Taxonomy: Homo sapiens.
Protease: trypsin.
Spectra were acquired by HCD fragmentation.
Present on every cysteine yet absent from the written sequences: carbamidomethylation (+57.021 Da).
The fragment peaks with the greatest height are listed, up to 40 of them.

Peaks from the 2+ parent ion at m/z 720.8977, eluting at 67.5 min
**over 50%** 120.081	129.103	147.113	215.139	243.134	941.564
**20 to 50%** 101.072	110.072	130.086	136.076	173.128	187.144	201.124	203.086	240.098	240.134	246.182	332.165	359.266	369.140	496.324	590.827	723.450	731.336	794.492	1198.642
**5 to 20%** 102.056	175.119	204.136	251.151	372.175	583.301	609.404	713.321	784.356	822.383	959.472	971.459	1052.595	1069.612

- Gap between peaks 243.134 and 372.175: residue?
  They sit 129.041 apart, and that matches glutamate (E) (residue mass 129.043).

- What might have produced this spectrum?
  * IEEQFANLHIVK - 0.99

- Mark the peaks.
  y1 at 147.113, y2 at 246.182, y3 at 359.266, y4 at 496.324, y5 at 609.404, y6 at 723.450, y7 at 794.492, y8 at 941.564, y9 at 1069.612, y10 at 1198.642, b2 at 243.134, b3 at 372.175, y1-H2O at 129.103, y1-NH3 at 130.086, y9-NH3 at 1052.595, y10-H2O++ at 590.827, a2 at 215.139, int LH at 251.151, imm Q at 101.072, imm E at 102.056, imm H at 110.072, imm F at 120.081